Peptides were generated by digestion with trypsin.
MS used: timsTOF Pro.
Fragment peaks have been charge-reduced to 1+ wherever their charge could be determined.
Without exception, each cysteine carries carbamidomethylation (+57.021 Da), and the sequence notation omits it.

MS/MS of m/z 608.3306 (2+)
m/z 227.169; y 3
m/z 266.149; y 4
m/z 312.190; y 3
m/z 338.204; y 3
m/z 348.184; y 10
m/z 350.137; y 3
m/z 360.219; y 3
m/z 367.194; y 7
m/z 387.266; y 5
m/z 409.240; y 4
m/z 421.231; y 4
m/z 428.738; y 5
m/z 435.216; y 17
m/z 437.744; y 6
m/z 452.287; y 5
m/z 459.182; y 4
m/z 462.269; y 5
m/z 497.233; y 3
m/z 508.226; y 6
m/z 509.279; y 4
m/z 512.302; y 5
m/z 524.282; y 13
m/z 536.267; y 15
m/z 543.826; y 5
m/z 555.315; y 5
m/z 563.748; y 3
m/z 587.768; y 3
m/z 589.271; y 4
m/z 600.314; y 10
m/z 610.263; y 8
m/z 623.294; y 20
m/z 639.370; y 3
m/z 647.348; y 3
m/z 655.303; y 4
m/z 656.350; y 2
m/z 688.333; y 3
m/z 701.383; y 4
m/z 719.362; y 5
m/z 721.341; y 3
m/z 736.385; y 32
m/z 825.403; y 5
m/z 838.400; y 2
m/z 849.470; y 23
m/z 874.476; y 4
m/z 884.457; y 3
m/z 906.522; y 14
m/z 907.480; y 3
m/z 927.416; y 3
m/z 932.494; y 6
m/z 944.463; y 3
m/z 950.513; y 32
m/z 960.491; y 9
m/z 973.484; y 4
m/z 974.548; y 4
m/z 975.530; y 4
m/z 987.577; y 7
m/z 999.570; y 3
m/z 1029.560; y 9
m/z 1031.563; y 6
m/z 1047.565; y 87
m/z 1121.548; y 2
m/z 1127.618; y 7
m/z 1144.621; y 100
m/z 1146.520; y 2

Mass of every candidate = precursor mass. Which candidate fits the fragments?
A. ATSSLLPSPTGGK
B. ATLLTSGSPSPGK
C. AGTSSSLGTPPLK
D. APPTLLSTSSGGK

Answer: D (APPTLLSTSSGGK).

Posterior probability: 0.99
Matched peaks: y4 (348.184), y5 (435.216), y6 (536.267), y7 (623.294), y8 (736.385), y9 (849.470), y10 (950.513), y11 (1047.565), y11²⁺ (524.282), y12 (1144.621), b3 (266.149), b4 (367.194), y8-NH3 (719.362), y10-H2O (932.494), y11-H2O (1029.560), b5-H2O (462.269), PTL internal (312.190), PPTL internal (409.240)